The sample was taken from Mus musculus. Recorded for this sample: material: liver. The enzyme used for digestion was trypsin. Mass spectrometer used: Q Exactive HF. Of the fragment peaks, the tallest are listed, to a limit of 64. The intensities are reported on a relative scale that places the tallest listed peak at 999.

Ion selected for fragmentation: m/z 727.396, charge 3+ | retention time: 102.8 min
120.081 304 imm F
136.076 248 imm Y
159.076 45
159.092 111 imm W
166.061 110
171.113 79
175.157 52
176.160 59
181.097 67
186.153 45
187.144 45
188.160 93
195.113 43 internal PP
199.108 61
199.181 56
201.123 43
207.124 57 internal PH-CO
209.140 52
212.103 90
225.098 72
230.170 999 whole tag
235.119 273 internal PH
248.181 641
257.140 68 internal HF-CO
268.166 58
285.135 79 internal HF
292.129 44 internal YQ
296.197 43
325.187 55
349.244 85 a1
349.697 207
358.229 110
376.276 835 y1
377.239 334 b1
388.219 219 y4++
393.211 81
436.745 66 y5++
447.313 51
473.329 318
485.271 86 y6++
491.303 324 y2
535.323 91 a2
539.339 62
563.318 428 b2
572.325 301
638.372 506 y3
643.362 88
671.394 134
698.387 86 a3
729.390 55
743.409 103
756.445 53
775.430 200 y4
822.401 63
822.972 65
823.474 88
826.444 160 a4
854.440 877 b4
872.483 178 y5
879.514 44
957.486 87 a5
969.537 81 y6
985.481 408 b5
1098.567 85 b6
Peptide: (tmt)-FWYQMILPPHFDK(tmt) [0.99]
Mods: a TMT 6/10/11-plex tag on the N-terminus and a TMT 6/10/11-plex tag on K13
Elemental formula: C102[13C]8H156N20[15N]2O22S
Share of listed intensity explained: 67%
Protein: Dipeptidyl peptidase 4 (Dpp4, P28843)
Protein positions: 518-530
Protein's organism: Mus musculus
Order taken from the database: Y3-Q4